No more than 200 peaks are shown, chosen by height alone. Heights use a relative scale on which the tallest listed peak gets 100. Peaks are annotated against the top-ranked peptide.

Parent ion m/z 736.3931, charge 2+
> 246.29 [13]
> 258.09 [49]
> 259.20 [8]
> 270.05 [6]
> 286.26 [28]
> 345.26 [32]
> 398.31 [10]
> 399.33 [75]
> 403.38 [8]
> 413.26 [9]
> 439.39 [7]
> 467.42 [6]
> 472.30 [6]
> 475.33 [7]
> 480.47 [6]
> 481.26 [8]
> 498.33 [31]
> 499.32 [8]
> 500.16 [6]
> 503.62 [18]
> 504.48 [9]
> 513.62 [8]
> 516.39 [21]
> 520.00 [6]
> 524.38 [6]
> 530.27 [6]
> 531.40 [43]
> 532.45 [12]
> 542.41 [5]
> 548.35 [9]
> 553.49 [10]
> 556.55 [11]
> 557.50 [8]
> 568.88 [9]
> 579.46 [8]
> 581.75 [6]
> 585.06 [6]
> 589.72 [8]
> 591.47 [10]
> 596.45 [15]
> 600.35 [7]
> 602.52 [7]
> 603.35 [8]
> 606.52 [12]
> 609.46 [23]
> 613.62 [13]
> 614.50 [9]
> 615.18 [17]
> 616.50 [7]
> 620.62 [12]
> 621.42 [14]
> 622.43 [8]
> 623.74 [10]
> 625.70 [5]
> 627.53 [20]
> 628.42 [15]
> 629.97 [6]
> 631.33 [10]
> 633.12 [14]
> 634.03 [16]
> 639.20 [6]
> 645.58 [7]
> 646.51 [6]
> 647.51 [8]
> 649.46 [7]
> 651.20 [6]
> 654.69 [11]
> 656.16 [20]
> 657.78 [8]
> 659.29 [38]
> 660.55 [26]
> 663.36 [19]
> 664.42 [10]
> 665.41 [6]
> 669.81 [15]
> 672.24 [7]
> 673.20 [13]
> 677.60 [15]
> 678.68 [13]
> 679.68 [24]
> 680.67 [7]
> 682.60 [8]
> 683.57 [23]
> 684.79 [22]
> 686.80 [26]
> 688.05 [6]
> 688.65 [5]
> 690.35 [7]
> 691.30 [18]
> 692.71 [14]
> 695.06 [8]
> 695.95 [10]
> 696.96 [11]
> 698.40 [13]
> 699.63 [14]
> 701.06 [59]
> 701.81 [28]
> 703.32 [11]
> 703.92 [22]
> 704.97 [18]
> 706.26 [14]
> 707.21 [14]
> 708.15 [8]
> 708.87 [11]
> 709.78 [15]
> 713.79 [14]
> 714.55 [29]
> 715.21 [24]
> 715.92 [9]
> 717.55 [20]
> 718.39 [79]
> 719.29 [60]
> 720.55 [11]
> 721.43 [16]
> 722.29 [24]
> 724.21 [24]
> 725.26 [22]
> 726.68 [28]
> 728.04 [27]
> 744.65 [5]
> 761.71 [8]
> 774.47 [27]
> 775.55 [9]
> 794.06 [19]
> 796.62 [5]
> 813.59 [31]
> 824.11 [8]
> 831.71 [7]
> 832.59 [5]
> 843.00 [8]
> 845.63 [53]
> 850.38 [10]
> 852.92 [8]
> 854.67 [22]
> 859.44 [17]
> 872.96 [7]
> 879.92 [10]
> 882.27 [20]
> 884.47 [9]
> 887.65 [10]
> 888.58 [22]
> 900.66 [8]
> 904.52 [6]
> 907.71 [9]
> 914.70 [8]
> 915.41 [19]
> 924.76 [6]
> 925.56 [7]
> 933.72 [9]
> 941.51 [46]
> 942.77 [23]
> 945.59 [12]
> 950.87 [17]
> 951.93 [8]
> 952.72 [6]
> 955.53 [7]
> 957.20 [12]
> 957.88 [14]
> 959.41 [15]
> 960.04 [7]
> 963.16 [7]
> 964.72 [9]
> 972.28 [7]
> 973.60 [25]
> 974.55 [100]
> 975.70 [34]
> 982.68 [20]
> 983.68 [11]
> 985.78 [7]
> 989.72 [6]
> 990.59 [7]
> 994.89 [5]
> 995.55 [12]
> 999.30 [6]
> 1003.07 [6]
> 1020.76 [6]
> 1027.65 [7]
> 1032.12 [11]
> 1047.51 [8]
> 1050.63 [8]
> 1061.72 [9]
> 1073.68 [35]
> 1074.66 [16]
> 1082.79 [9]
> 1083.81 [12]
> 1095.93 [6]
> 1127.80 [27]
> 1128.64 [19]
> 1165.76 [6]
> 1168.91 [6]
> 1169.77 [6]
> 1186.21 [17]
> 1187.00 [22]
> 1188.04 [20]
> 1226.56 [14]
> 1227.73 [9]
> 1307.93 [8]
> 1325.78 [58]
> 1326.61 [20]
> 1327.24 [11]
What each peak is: 246.29 y2 +VK, 345.26 y3 +V, 531.40 y4 +W, 602.52 y5 +A, 659.29 y6 +G, 774.47 y7 +D, 845.63 y8 +A, 974.55 y9 +E, 1073.68 y10 +V, 286.26 b2 +[Carbamidomethyl]-DI, 399.33 b3 +L, 498.33 b4 +V, 627.53 b5 +E, 698.40 b6 +A, 813.59 b7 +D, 941.51 b9 +GA, 1325.78 b12 +WVV, 1169.77 y11-17, 609.46 b5-18, 258.09 a2, 499.32 b4 M+1, 532.45 y4 M+1, 775.55 y7 M+1, 975.70 y9 M+1, 1074.66 y10 M+1, 1326.61 b12 M+1
Assignment: [Carbamidomethyl]-DILVEADGAWVVK (moderate, 70%)
Measured neutral mass: 1470.772 Da

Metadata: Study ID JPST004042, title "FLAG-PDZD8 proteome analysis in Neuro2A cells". The sample analysed here came from Mus musculus. The proteins were cleaved with trypsin. The experiment used LTQ Orbitrap as its mass spectrometer. Fragment m/z values are accurate only to about 0.5.